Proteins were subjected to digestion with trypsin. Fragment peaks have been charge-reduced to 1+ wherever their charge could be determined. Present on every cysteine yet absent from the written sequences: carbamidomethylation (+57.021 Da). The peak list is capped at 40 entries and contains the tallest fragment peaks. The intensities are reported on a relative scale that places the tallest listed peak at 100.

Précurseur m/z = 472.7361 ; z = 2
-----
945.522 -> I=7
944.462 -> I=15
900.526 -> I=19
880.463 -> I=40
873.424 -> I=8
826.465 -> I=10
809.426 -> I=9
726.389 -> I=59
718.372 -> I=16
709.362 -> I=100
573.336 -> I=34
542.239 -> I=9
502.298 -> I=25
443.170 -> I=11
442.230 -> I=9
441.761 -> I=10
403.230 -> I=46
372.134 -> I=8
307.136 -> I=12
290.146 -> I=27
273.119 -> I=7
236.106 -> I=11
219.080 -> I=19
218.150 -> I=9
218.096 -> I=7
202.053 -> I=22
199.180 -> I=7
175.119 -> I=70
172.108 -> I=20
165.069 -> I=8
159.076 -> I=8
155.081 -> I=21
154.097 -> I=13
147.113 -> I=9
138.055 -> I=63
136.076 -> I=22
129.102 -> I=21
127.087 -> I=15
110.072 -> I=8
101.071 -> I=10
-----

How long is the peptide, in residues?
Length: 8 residues.

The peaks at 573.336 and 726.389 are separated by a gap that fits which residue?
The separation is 153.053, consistent with histidine (H) with oxidation at residue mass 153.054.

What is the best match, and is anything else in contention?
AM(ox)H(ox)AVIDR
P(correct): 90%

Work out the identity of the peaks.
175.119 (y1), 290.146 (y2), 403.230 (y3), 502.298 (y4), 573.336 (y5), 726.389 (y6), 873.424 (y7), 219.080 (b2), 372.134 (b3), 443.170 (b4), 542.239 (b5), 273.119 (y2-17), 709.362 (y6-17), 809.426 (y7-64), 155.081 (b2-64), 944.462 (p), 110.072 (immonium H)

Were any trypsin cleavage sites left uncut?
No, none.

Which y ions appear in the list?
y1, y2, y3, y4, y5, y6 and y7.

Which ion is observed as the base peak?
m/z: 709.362 | Ion: y6-17 | Description: the last 6 residues (HAVIDR), charge 1+ after loss of ammonia